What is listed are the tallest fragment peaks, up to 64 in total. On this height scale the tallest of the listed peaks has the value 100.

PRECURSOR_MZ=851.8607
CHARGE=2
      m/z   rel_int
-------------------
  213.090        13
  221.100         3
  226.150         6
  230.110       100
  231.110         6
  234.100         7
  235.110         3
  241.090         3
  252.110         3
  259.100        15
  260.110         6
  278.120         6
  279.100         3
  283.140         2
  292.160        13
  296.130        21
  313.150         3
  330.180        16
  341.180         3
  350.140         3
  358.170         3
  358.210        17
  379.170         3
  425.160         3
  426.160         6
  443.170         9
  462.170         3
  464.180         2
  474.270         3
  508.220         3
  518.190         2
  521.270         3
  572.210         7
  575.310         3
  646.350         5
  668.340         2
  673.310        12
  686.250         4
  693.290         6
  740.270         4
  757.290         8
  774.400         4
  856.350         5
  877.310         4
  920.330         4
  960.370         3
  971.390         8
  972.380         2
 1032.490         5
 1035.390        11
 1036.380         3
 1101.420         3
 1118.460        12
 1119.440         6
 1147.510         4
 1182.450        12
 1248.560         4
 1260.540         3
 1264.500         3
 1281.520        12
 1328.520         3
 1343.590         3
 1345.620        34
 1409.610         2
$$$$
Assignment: GTHM[Oxidation]ENAYDFYKPN
Probability correct: 99%
Elemental formula: C75H103N19O25S | Calculated monoisotopic mass: 1701.7093 Da | Explained intensity: 52% | Protein match: Hydroxymethylglutaryl-CoA synthase, mitochondrial (Hmgcs2, P22791) | Location: 232-245 | Stretches of unproven order: G1-H3, Y8-D9, P13-N14
Assigned peaks: 230.110 = y2, 358.210 = y3, 521.270 = y4, 668.340 = y5, 1260.540 = y10, 296.130 = b3, 443.170 = b4, 572.210 = b5, 686.250 = b6, 757.290 = b7, 1035.390 = b9, 518.190 = b9^2, 1182.450 = b10, 213.090 = y2-NH3, 341.180 = y3-NH3, 1343.590 = y11-CH4SO, 278.120 = b3-H2O, 379.170 = b4-CH4SO, 425.160 = b4-H2O, 693.290 = b7-CH4SO, 740.270 = b7-NH3, 856.350 = b8-CH4SO, 1281.520 = b11-CH4SO, 1409.610 = b12-CH4SO

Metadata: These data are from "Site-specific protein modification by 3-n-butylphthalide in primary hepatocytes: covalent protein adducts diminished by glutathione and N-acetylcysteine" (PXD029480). Sample from Rattus norvegicus. Peptides were produced with trypsin as the protease. Recorded on Q Exactive HF-X.